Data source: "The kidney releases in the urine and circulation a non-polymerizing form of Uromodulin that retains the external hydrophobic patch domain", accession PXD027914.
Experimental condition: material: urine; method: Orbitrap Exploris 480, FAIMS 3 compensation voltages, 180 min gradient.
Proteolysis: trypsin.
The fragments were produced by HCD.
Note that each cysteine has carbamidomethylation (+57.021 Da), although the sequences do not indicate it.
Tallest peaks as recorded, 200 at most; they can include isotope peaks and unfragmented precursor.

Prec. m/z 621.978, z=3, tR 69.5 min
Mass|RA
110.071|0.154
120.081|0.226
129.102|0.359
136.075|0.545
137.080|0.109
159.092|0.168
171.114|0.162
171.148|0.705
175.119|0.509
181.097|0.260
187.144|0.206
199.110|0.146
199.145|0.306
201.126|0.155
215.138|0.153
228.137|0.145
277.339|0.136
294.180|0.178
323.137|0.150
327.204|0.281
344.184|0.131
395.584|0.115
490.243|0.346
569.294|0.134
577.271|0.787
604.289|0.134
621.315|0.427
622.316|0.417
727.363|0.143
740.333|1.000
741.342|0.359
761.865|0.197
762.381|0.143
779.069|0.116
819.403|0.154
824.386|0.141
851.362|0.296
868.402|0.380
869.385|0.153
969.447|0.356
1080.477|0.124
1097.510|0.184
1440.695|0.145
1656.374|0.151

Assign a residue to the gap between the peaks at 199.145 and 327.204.
Gap: 128.059 | Match: glutamine (Q) | Residue mass: 128.059

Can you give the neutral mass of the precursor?
By the relation M = (m/z − 1.00728) × 3, M is 1862.912 Da.

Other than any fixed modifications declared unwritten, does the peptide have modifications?
Negative.

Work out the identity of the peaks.
y5 740.333 | y4 577.271 | a2 171.148 | immonium Y 136.075 | y1 175.119 | y6 868.402 | y5 M+1 741.342 | y7 969.447 | y3 490.243 | b2 199.145 | y6-NH3 851.362 | b3 327.204 | int PT-H2O 181.097 | int TL-CO 187.144 | y8 1097.510 | immonium W 159.092 | int PT-CO 171.114 | int TL 215.138 | int PT 199.110 | y11 1440.695 | int VQ 228.137 | y13-H2O²⁺ 824.386 | int PTLEQ 569.294 | int TLE 344.184 | y8-NH3 1080.477 | immonium Y M+1 137.080

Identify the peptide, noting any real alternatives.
{"VVQPTLEQTQYSWER": "99%"}

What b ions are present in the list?
b2 and b3.